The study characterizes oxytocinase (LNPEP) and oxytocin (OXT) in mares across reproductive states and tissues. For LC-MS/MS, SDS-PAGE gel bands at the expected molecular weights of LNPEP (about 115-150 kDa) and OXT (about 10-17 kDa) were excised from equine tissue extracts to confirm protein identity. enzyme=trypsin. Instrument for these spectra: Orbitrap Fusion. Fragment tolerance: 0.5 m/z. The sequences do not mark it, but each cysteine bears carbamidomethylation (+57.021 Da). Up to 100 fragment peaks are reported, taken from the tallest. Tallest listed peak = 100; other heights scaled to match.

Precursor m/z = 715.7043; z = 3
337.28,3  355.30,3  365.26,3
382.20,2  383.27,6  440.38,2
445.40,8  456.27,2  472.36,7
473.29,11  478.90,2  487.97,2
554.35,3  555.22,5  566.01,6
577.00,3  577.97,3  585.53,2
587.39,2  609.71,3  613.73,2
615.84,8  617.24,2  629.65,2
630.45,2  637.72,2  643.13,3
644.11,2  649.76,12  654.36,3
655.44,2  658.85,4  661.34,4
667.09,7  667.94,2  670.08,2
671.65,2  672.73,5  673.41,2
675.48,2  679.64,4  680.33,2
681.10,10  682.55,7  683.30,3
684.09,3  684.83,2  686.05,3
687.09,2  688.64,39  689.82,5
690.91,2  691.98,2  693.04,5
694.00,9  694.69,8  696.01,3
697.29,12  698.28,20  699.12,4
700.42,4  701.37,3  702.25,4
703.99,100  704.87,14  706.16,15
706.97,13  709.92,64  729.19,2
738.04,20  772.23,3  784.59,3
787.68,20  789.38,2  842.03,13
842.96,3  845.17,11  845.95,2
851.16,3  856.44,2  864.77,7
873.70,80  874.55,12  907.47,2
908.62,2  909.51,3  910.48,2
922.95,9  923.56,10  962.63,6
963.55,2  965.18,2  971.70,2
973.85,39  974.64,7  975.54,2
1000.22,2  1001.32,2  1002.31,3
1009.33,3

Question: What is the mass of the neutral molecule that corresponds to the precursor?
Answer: A neutral mass of 2144.091 Da follows from (m/z − 1.00728) × 3.

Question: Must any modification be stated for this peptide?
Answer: Yes. To be listed: oxidation on M14.

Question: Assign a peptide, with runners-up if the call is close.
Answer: QATVGDVNTERPGM[Oxidation]LDLKGK
ID confidence: 0.98

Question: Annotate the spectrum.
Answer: 873.70 = y16++, 709.92 = precursor-H2O+++, 973.85 = y18++, 738.04 = y13++, 787.68 = y14++, 842.03 = b16-H2O++, 649.76 = y18+++, 845.17 = y15++, 681.10 = y12++, 922.95 = y17++, 615.84 = y17+++, 445.40 = y4, 673.41 = y6